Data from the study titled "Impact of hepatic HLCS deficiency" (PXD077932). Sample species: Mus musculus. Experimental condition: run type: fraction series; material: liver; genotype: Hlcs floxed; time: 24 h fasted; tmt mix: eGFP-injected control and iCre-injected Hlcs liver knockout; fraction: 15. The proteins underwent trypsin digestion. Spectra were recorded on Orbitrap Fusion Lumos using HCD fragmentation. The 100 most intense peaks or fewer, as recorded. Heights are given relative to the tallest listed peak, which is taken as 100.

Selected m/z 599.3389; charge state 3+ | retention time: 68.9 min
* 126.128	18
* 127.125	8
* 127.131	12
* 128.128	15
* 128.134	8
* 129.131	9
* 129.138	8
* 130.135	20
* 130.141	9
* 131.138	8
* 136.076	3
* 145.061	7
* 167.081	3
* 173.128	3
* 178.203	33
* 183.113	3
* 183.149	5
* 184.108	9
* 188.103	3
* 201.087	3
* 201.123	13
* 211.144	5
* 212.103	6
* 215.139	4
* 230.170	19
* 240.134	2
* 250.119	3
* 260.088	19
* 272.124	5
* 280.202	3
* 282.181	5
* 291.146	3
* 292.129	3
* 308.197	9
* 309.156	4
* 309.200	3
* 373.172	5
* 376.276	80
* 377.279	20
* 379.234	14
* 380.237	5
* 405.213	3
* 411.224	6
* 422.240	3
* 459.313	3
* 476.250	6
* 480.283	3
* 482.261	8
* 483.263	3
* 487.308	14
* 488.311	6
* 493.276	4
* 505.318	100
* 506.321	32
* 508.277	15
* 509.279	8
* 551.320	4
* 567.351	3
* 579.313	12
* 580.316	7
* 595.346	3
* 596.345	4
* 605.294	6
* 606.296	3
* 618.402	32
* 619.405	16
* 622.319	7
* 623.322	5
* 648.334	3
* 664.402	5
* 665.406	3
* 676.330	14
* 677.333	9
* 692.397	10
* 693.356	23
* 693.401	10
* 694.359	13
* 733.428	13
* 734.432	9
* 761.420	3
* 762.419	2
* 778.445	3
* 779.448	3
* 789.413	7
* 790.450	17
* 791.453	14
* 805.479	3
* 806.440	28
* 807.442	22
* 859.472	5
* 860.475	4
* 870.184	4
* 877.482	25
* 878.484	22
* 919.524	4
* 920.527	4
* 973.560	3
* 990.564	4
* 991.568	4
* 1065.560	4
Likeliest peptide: NPPLAEALLSGDLEK(+229.16) - secure
Modified residues: a TMT 6/10/11-plex tag on K15 | Chemical formula: C77[13C]4H135N18[15N]O26 | Calculated monoisotopic mass: 1794.9930 Da | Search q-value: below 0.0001 | Protein match: Protein DDI1 homolog 2 (Ddi2, A2ADY9) | Residues: 156-170 | Measured neutral mass: 1794.995 Da
Ions assigned: 376.276 = y(1), 505.318 = y(2), 618.402 = y(3), 733.428 = y(4), 790.450 = y(5), 877.482 = y(6), 990.564 = y(7), 212.103 = b(2), 309.156 = b(3), 422.240 = b(4), 493.276 = b(5), 622.319 = b(6), 693.356 = b(7), 806.440 = b(8), 919.524 = b(9), 487.308 = y(2)-H2O, 859.472 = y(6)-H2O, 291.146 = b(3)-H2O, 292.129 = b(3)-NH3, 405.213 = b(4)-NH3, 476.250 = b(5)-NH3, 605.294 = b(6)-NH3, 676.330 = b(7)-NH3, 789.413 = b(8)-NH3, 184.108 = a(2), 778.445 = a(8), 145.061 = SG internal, 173.128 = LS-CO internal, 183.113 = LS-H2O internal, 183.149 = PL-CO internal, 201.087 = AE internal, 201.123 = LS internal, 211.144 = PL internal, 260.088 = SGD internal, 272.124 = AEA internal, 282.181 = PLA internal, 308.197 = PPL internal, 373.172 = LSGD internal, 379.234 = PPLA internal, 411.224 = PLAE internal, 482.261 = PLAEA internal, 508.277 = PPLAE internal, 579.313 = PPLAEA internal, 595.346 = PLAEAL internal, 230.170 = cleaved tag, 126.128 = tag reporter, 127.125 = tag reporter, 127.131 = tag reporter, 128.128 = tag reporter, 128.134 = tag reporter, 129.131 = tag reporter, 129.138 = tag reporter, 130.135 = tag reporter, 130.141 = tag reporter, 131.138 = tag reporter, 309.200 = PPL internal M+1, 377.279 = y(1) M+1, 380.237 = PPLA internal M+1, 483.263 = PLAEA internal M+1, 488.311 = y(2)-H2O M+1, 506.321 = y(2) M+1, 509.279 = PPLAE internal M+1, 580.316 = PPLAEA internal M+1, 606.296 = b(6)-NH3 M+1, 619.405 = y(3) M+1, 623.322 = b(6) M+1, 677.333 = b(7)-NH3 M+1, 694.359 = b(7) M+1, 734.432 = y(4) M+1, 791.453 = y(5) M+1, 807.442 = b(8) M+1, 860.475 = y(6)-H2O M+1, 878.484 = y(6) M+1, 920.527 = b(9) M+1, 991.568 = y(7) M+1